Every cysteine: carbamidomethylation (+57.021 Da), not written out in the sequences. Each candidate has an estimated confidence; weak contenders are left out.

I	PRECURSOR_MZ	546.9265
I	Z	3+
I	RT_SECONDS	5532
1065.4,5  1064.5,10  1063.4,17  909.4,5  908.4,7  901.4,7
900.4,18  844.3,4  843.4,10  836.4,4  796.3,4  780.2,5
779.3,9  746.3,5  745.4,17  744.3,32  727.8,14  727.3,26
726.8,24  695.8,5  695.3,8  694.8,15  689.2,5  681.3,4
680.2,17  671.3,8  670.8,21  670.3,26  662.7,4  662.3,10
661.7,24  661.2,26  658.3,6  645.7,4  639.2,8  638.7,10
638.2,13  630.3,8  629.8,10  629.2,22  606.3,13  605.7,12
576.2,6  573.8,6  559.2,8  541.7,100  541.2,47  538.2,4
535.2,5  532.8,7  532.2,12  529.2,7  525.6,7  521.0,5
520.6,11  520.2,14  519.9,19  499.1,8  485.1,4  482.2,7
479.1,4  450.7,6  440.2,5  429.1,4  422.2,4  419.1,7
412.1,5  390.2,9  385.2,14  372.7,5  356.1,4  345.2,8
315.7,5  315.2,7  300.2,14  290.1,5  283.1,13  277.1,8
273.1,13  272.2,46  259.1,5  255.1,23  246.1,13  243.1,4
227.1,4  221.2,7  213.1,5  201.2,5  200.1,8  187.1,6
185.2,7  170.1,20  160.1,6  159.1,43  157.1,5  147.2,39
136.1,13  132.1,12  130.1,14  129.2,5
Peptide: WLEM(+15.99)YGVDM(+15.99)HVVK, 99%
Elemental formula: C74H111N17O21S2
Monoisotopic mass: 1637.7582 Da
Bond coverage: 12 of 12
Taxon: Mus musculus
Neutral mass: 1637.758 Da
Stretches of unproven order: none
Assignments:
- 136.1: immonium Y
- 147.2: y1
- 159.1: immonium W
- 246.1: y2
- 272.2: a2
- 300.2: b2
- 345.2: y3
- 372.7: y6 2+
- 422.2: y7 2+
- 429.1: b3
- 450.7: y8 2+
- 482.2: y4
- 532.2: y9 2+
- 541.2: parent-H2O 3+
- 576.2: b4
- 605.7: y10 2+
- 629.2: y5
- 638.7: b10-H2O 2+
- 670.3: y11 2+
- 726.8: y12 2+
- 744.3: y6
- 745.4: y6 isotope
- 796.3: b6
- 843.4: y7
- 844.3: y7 isotope
- 900.4: y8
- 901.4: y8 isotope
- 1063.4: y9
- 1064.5: y9 isotope

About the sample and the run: Species sampled: Mus musculus. The peptides result from digestion with trypsin. Acquisition details: instrument Orbitrap Fusion Lumos, fragmentation HCD. MS2 resolution: low (0.5 m/z tolerance).